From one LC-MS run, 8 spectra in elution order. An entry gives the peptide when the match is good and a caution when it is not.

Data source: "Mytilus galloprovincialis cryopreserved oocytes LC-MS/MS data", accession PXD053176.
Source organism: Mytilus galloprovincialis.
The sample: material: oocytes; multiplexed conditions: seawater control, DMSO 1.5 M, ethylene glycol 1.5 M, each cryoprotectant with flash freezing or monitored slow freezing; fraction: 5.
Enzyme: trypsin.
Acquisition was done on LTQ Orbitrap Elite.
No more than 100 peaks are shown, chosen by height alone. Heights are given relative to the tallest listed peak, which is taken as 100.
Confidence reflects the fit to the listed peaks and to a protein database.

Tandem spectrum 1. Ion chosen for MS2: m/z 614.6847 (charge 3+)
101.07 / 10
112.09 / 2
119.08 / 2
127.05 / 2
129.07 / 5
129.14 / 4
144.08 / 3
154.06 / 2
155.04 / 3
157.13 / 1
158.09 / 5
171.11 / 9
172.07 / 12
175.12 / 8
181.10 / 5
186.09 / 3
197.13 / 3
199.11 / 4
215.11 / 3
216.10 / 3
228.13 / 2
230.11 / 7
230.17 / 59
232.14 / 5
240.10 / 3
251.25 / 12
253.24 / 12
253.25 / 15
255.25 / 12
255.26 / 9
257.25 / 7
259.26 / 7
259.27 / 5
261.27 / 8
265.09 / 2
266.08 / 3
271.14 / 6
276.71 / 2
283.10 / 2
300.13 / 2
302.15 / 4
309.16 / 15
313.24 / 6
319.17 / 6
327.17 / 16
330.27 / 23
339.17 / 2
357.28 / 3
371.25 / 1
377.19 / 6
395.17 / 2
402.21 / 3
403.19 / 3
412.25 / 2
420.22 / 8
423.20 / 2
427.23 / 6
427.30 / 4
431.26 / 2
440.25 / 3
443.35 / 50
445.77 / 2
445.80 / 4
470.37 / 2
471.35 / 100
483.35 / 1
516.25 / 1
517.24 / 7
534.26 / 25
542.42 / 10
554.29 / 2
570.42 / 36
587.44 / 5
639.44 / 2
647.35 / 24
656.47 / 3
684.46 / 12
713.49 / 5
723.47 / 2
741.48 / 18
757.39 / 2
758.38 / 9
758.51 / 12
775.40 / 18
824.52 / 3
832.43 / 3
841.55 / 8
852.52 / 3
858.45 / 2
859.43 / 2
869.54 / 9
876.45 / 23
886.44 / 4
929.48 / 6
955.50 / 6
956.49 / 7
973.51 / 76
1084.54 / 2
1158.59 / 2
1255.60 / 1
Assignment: K(tmt)IVNGQPTQINTSGR
Assignment confidence: 0.80
Other possibilities: (tmt)-KIVNGQPTQINTSGR [0.15]
Localization is not certain.
What each peak is for the leading candidate:
imm(Q): 101.07
imm(R-NH3): 112.09
reporter: 129.14
internal-NG-CO: 144.08
y(1)-NH3: 158.09
internal-PT-CO: 171.11
internal-NG: 172.07
y(1): 175.12
internal-PT-H2O: 181.10
internal-GQ: 186.09
internal-PT: 199.11
y(2)-NH3: 215.11
internal-NT: 216.10
internal-IN: 228.13
internal-TQ: 230.11
tag ion: 230.17
y(2): 232.14
internal-VNG: 271.14
b(3)-H2O++: 276.71
internal-NGQ: 300.13
y(3)-NH3: 302.15
internal-QPT-H2O: 309.16
y(3): 319.17
internal-QPT: 327.17
a(1): 330.27
b(5)++: 371.25
y(4)-H2O: 402.21
y(4)-NH3: 403.19
y(4): 420.22
internal-PTQI: 440.25
a(2): 443.35
b(2): 471.35
y(5)-H2O: 516.25
y(5)-NH3: 517.24
y(5): 534.26
a(3): 542.42
internal-PTQIN: 554.29
b(3): 570.42
y(6): 647.35
a(4): 656.47
b(4): 684.46
a(5): 713.49
b(5)-H2O: 723.47
b(5): 741.48
y(7)-H2O: 757.39
y(7)-NH3: 758.38
y(7): 775.40
a(6): 841.55
b(6)-NH3: 852.52
y(8)-H2O: 858.45
y(8)-NH3: 859.43
b(6): 869.54
y(8): 876.45
y(9)-H2O: 955.50
y(9)-NH3: 956.49
y(9): 973.51
y(10)-NH3: 1084.54
y(11): 1158.59
y(12)-NH3: 1255.60

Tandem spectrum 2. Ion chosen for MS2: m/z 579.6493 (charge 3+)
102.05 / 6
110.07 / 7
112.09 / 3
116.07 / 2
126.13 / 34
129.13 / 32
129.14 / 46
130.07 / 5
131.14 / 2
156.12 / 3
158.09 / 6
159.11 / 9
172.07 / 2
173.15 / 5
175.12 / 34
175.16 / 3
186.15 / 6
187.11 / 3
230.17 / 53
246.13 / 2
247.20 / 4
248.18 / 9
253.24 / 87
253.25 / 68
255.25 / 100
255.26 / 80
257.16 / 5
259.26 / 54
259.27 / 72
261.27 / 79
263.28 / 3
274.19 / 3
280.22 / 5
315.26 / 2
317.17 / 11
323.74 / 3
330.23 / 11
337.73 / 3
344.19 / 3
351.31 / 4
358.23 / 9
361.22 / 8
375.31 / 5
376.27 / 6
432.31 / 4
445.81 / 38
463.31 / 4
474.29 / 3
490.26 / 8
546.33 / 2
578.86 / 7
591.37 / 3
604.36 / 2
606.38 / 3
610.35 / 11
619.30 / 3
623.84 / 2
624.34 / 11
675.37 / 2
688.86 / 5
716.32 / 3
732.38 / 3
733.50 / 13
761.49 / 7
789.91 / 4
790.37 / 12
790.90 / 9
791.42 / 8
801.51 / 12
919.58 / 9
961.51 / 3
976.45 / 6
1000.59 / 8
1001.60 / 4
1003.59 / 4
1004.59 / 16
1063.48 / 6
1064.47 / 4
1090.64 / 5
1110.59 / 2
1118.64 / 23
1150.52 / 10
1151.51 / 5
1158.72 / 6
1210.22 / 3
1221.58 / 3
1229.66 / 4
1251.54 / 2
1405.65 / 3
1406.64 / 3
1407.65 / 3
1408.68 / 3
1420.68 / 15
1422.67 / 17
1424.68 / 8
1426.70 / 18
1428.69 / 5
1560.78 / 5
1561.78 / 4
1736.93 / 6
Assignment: (tmt)-K(tmt)SSWGNEESVR
Assignment confidence: 0.99
What each peak is:
imm(E): 102.05
imm(R-NH3): 112.09
reporter: 126.13
reporter: 129.13
reporter: 129.14
reporter: 131.14
y(1)-NH3: 158.09
y(1): 175.12
tag ion: 230.17
y(2)-NH3: 257.16
y(2): 274.19
b(2)++: 337.73
y(3)-NH3: 344.19
y(3): 361.22
b(4)++: 474.29
y(4): 490.26
y(5): 619.30
b(7)++: 624.34
b(8)++: 688.86
y(6)-NH3: 716.32
b(9)++: 732.38
a(3): 733.50
b(3): 761.49
y(7): 790.37
y(8): 976.45
b(5): 1004.59
y(9): 1063.48
a(6): 1090.64
b(6): 1118.64
y(10): 1150.52
parent: 1736.93

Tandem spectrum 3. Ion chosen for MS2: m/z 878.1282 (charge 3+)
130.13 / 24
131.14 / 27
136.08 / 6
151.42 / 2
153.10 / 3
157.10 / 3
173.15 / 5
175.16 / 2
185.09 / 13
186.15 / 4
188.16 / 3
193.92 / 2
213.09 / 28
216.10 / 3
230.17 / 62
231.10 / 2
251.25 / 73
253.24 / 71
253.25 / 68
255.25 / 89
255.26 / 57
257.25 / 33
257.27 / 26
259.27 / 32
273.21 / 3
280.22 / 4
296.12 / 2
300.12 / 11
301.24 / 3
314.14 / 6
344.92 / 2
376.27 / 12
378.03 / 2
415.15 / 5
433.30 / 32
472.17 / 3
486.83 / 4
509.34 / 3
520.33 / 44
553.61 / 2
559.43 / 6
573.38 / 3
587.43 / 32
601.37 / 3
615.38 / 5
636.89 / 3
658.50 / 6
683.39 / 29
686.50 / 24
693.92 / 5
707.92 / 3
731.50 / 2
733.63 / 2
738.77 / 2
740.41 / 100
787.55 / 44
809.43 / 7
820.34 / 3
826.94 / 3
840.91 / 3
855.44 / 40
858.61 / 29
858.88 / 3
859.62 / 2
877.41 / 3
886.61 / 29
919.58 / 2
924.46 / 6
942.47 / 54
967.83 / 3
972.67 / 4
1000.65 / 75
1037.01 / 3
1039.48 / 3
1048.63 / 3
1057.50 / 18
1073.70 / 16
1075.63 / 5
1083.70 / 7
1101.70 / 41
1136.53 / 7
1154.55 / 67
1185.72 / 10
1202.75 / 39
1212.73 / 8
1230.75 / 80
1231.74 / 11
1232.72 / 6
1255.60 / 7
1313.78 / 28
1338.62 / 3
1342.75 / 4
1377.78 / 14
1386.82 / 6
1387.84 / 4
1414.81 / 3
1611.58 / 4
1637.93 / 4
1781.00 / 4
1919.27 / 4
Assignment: (tmt)-K(tmt)VTVNTEM(ox)TPDSN(deam)GYSGK(tmt)
Assignment confidence: 0.99
What each peak is:
reporter: 130.13
reporter: 131.14
imm(Y): 136.08
internal-PD-CO: 185.09
internal-PD: 213.09
internal-NT: 216.10
tag ion: 230.17
internal-TE: 231.10
internal-TPD-H2O: 296.12
internal-PDS: 300.12
internal-TPD: 314.14
y(1): 376.27
internal-PDSN(deam): 415.15
y(2): 433.30
internal-PDSN(deam)G: 472.17
y(3): 520.33
a(1): 559.43
b(1): 587.43
a(2): 658.50
y(4): 683.39
b(2): 686.50
y(5): 740.41
b(3): 787.55
y(6): 855.44
a(4): 858.61
a(4) isotope: 859.62
b(4): 886.61
y(7)-H2O: 924.46
y(7): 942.47
a(5): 972.67
b(5): 1000.65
y(8): 1057.50
a(6): 1073.70
b(6)-H2O: 1083.70
b(6): 1101.70
y(9)-H2O: 1136.53
y(9): 1154.55
a(7): 1202.75
b(7)-H2O: 1212.73
b(7): 1230.75
b(7) isotope: 1231.74
y(10): 1255.60
b(8)-CH4SO: 1313.78
b(8): 1377.78

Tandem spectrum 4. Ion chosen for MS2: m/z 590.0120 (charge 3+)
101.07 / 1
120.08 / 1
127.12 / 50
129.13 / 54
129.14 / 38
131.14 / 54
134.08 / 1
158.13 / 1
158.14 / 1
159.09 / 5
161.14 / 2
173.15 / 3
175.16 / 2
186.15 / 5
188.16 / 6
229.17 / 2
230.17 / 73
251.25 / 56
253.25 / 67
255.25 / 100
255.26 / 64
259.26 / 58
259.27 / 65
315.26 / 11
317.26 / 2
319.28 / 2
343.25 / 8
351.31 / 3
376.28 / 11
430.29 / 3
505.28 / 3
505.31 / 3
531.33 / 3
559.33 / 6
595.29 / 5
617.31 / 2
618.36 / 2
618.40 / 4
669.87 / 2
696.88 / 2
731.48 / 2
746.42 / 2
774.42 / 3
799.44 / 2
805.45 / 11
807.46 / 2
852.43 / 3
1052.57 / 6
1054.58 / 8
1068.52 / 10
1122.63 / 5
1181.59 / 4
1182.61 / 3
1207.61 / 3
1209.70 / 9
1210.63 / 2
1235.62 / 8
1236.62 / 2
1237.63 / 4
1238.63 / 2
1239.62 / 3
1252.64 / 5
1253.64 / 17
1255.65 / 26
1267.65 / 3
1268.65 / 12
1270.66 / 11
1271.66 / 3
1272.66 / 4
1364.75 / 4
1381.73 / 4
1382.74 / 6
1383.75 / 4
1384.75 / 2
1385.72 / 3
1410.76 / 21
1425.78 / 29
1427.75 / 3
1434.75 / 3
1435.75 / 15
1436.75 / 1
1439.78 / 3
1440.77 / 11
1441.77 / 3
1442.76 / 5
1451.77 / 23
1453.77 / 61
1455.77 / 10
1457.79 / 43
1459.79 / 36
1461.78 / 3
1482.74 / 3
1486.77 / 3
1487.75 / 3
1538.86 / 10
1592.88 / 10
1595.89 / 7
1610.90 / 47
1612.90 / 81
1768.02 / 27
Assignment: unknown

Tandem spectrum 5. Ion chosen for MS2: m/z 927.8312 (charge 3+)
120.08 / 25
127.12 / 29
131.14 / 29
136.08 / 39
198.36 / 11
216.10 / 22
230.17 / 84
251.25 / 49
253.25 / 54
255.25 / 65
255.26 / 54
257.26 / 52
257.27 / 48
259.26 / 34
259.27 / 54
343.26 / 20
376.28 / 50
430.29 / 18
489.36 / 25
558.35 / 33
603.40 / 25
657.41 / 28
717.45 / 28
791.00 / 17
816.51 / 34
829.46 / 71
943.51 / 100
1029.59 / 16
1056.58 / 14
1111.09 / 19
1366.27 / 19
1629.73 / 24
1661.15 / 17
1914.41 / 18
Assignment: (tmt)-ISQVGDNIYVDGN(deam)GFGVVNNIK(tmt)
Assignment confidence: 0.90
What each peak is:
imm(F): 120.08
reporter: 127.12
reporter: 131.14
imm(Y): 136.08
internal-SQ: 216.10
tag ion: 230.17
b(1): 343.26
y(1): 376.28
b(2): 430.29
y(2): 489.36
b(3): 558.35
y(3): 603.40
b(4): 657.41
y(4): 717.45
y(5): 816.51
b(6): 829.46
b(7): 943.51
b(8): 1056.58

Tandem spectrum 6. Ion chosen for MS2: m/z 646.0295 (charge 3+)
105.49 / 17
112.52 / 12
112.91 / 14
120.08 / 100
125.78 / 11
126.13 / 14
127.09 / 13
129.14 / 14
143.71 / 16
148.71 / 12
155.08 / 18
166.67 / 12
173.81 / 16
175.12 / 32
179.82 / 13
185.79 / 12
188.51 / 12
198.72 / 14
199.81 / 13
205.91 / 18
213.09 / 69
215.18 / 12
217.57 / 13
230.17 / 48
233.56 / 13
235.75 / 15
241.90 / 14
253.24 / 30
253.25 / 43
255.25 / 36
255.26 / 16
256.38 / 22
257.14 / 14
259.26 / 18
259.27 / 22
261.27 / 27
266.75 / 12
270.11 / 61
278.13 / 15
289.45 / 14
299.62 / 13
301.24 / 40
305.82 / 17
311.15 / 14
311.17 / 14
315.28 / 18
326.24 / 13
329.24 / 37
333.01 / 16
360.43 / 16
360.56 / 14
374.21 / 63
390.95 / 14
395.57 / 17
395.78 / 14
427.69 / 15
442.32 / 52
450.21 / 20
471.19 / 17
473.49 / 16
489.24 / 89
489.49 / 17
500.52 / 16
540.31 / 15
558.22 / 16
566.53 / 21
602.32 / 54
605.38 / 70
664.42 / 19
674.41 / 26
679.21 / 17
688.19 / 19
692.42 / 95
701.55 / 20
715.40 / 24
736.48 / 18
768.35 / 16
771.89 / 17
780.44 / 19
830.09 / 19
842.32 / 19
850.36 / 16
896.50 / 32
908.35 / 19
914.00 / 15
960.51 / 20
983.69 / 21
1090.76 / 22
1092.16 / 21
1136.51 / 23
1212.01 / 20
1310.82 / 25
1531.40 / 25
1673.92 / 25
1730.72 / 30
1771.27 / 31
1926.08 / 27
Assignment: (tmt)-VIYSFGPDIILN(deam)QAR
Assignment confidence: 0.99
What each peak is:
imm(F): 120.08
reporter: 126.13
reporter: 129.14
y(1): 175.12
tag ion: 230.17
internal-GPD: 270.11
a(1): 301.24
b(1): 329.24
y(3): 374.21
b(2): 442.32
y(4): 489.24
y(5): 602.32
b(3): 605.38
a(4): 664.42
b(4)-H2O: 674.41
b(4): 692.42
y(6): 715.40

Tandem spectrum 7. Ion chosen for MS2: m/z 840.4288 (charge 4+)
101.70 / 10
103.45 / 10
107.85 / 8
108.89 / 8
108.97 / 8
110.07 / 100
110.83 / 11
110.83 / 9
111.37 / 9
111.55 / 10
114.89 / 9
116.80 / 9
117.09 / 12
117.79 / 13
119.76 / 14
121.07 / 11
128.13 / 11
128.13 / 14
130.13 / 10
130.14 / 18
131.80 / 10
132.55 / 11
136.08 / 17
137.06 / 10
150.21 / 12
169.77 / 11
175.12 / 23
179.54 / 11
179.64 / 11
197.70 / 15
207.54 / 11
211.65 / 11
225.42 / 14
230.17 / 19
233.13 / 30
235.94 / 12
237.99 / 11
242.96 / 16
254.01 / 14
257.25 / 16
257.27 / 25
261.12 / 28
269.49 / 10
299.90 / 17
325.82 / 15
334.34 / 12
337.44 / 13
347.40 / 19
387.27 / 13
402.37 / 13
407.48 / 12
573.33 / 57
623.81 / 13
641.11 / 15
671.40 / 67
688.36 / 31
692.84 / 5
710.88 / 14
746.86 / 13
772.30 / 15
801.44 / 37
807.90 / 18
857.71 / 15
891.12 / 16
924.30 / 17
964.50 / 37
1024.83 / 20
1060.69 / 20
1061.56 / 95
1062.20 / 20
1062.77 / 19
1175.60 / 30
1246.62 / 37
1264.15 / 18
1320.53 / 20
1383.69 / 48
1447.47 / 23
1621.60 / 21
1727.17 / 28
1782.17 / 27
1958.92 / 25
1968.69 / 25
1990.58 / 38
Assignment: (tmt)-RLGDPDEYAHMVQTIVENPYLN(deam)GEVIR
Assignment confidence: 0.90
What each peak is:
imm(H): 110.07
reporter: 128.13
reporter: 128.13
reporter: 130.13
reporter: 130.14
imm(Y): 136.08
y(1): 175.12
tag ion: 230.17
internal-PY-CO: 233.13
internal-PY: 261.12
y(3): 387.27
y(5): 573.33
b(9)++: 623.81
b(4): 671.40
y(6): 688.36
y(7): 801.44
b(21)+++: 891.12
y(8): 964.50
y(9): 1061.56
b(26)+++: 1062.20
b(8): 1175.60
b(9): 1246.62
b(10): 1383.69

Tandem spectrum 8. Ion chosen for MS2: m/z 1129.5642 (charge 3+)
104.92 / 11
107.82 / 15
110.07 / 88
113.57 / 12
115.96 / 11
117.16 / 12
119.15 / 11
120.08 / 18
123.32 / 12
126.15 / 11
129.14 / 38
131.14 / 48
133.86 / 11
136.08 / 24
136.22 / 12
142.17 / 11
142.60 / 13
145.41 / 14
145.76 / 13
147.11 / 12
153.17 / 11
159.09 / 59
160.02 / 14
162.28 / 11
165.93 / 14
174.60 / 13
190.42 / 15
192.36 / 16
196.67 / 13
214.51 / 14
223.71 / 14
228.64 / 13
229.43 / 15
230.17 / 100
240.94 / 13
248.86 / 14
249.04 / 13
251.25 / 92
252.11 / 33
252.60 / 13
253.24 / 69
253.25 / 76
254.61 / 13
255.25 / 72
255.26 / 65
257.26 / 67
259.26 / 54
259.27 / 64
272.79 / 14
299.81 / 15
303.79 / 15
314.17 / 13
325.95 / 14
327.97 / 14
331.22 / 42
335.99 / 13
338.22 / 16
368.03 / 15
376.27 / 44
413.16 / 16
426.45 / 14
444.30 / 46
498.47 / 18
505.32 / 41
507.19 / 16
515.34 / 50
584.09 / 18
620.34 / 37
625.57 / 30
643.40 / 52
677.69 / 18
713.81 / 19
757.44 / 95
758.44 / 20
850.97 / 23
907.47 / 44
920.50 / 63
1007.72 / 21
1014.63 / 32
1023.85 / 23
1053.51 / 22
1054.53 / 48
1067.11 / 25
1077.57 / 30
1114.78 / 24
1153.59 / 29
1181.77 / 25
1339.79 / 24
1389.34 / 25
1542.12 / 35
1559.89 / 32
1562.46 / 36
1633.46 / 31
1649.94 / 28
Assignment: (tmt)-TIAQNYFTIDN(deam)GEWHNVVFTWDEK(tmt)
Assignment confidence: 0.75
Other possibilities: (tmt)-TIAQNYFTIDNGEWHN(deam)VVFTWDEK(tmt) [0.15]
What each peak is for the leading candidate:
imm(H): 110.07
imm(F): 120.08
reporter: 129.14
reporter: 131.14
imm(Y): 136.08
imm(W): 159.09
tag ion: 230.17
b(1): 331.22
y(1): 376.27
b(2): 444.30
y(2): 505.32
b(3): 515.34
y(3): 620.34
b(4): 643.40
b(5): 757.44
y(5): 907.47
b(6): 920.50
y(6): 1054.53